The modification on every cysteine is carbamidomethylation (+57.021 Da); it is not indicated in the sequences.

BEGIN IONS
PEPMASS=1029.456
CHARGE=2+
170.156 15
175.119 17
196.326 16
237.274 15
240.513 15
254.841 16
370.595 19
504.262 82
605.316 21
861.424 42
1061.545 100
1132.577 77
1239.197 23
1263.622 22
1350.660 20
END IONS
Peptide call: NSM(ox)GSTNSMASLQQTPMTR 0.90
PTMs: oxidation on M3 | Formula: C79H136N26O32S3 | Explained intensity: 76% | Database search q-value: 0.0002 | From protein: Bestrophin homolog (LOC113508386, A0A7E5X1W5) | Species: Trichoplusia ni | Precursor neutral mass: 2056.897 Da | Order not shown by the fragments: N1-N7, S11-L12, P16-T18
Fragment ions:
175.119,y1
504.262,y4
605.316,y5
861.424,y7
1061.545,y9
1132.577,y10
1263.622,y11
1350.660,y12

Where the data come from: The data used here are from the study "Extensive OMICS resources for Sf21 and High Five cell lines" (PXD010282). Species in the dataset: Spodoptera frugiperda and Trichoplusia ni. Conditions of this sample: strain: High Five; material: cells; extract: tryptic peptides, high pH reversed-phase prefractionated; method: MaxQuant Andromeda peak list, HCD FTMS. Digestion of the proteins employed trypsin. Processing: isotope clusters collapsed and converted to charge 1; other peaks left as measured.